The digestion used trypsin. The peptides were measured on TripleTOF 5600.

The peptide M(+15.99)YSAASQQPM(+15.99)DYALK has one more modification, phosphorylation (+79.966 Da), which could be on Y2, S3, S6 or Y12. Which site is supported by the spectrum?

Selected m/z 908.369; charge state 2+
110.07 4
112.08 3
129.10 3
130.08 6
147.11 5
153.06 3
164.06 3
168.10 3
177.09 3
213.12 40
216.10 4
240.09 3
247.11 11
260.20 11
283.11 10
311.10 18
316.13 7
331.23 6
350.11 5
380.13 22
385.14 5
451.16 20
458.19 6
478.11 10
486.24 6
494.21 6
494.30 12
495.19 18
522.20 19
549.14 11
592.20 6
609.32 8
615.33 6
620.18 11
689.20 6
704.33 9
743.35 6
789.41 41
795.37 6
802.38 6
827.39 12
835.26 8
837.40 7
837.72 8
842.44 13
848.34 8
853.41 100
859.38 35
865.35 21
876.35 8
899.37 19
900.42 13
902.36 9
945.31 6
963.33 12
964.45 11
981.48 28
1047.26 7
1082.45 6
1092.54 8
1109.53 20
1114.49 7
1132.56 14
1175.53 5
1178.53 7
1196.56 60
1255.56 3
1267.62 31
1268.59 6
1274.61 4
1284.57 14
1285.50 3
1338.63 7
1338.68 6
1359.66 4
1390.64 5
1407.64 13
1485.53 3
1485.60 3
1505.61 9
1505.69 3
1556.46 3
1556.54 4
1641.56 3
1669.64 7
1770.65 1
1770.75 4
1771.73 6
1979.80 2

The modification is placed on S3, which gives M(+15.99)YS(+79.97)AASQQPM(+15.99)DYALK. Ion(s) b2 at 311.10 and y13 at 1505.61: match for S3, no match for Y2. A modification at S3 accounts for b4 at 549.14, y10 at 1196.56 and y11 at 1267.62, whereas one at S6 does not. The fragment evidence, y7 at 853.41, y10 at 1196.56 and y11 at 1267.62, agrees with S3 but not with Y12.

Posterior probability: 0.99
Peaks accounted for:
147.11: y1
260.20: y2
331.23: y3
494.30: y4
609.32: y5
853.41: y7
981.48: y8
1109.53: y9
1196.56: y10
1267.62: y11
1338.63: y12
1505.61: y13
311.10: b2
478.11: b3
549.14: b4
620.18: b5
835.26: b7
963.33: b8
1485.53: b12
1556.54: b13
1669.64: b14
129.10: y1-H2O
130.08: y1-NH3
789.41: y7-CH4SO
964.45: y8-NH3
1132.56: y10-CH4SO
1178.53: y10-H2O
1407.64: y13-H3PO4
704.33: y13-H3PO4++
380.13: b3-H3PO4
451.16: b4-H3PO4
522.20: b5-H3PO4
689.20: b6-H2O
865.35: b8-H3PO4
945.31: b8-H2O
283.11: a2
859.38: p-H3PO4++
899.37: p-H2O++